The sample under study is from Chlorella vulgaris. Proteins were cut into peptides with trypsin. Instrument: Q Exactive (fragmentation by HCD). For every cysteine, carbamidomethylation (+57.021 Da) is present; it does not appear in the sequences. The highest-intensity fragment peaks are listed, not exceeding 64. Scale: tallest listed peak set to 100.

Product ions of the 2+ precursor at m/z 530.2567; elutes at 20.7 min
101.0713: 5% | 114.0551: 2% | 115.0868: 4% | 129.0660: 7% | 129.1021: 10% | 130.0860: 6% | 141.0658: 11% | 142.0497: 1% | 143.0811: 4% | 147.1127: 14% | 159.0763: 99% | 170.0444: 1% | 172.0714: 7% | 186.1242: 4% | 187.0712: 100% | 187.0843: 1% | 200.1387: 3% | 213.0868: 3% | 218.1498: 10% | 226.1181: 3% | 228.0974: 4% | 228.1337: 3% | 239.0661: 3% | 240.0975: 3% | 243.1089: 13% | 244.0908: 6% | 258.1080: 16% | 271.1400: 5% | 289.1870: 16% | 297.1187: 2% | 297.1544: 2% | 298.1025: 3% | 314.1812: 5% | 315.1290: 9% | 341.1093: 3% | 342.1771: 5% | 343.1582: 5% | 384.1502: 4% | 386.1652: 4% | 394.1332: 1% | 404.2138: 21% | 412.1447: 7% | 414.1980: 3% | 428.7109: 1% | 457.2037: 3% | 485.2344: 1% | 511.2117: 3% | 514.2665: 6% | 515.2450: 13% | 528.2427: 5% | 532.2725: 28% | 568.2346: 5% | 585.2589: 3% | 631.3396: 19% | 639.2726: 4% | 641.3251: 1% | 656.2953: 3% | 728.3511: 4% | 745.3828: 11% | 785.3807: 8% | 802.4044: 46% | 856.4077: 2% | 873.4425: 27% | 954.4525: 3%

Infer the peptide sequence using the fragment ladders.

Precursor: m/z 530.2567; charge: 2+; neutral mass: 1058.499 Da.

y series read C-terminus first; origin at water plus a proton (19.018):
y1 147.1127: +128.0949 = K
y2 218.1498: +71.0371 = A
y3 289.1870: +71.0372 = A
y4 404.2138: +115.0268 = D
y5 532.2725: +128.0587 = Q
y6 631.3396: +99.0671 = V
y7 745.3828: +114.0432 = N
y8 802.4044: +57.0216 = G
y9 873.4425: +71.0381 = A
Last y ion to MH+: 186.06 = a mass that would fit W, or A + D, or E + G

The b ladder begins at 1.007 (a proton) and is read from the N-terminus:
b ion 187.0712: +186.0639 = a mass that would fit W, or A + D, or E + G
b ion 258.1080: +71.0368 = A
b ion 315.1290: +57.0210 = G
b ion 528.2427: +213.1137 = a mass that would fit G + R, or N + V
b ion 656.2953: +128.0526 = Q

Result: [gap 186.0639]AGNVQDAAK, incomplete where a mass is shown.

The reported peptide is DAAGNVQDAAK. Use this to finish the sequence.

DA weighs 186.064, for the gap of 186.0639.
Its calculated mass is 1058.499 Da, and the precursor gives 1058.499.

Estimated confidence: confident, 99%
Matched peaks:
147.1127	y1 +K
218.1498	y2 +A
289.1870	y3 +A
404.2138	y4 +D
532.2725	y5 +Q
631.3396	y6 +V
745.3828	y7 +N
802.4044	y8 +G
873.4425	y9 +A
187.0712	b2 +DA
258.1080	b3 +A
315.1290	b4 +G
528.2427	b6 +NV
656.2953	b7 +Q
129.1021	y1-H2O
130.0860	y1-NH3
200.1387	y2-H2O
514.2665	y5-H2O
515.2450	y5-NH3
728.3511	y7-NH3
785.3807	y8-NH3
856.4077	y9-NH3
428.7109	y9-NH3²⁺
240.0975	b3-H2O
297.1187	b4-H2O
412.1447	b5-NH3
511.2117	b6-NH3
639.2726	b7-NH3
159.0763	a2
115.0868	internal AA-CO
129.0660	internal AG
143.0811	internal AA
172.0714	internal GN
228.1337	internal VQ
243.1089	internal AGN
244.0908	internal QD
271.1400	internal GNV
342.1771	internal NVQ
343.1582	internal VQD
386.1652	internal QDAA
414.1980	internal VQDA
457.2037	internal NVQD
101.0713	immonium Q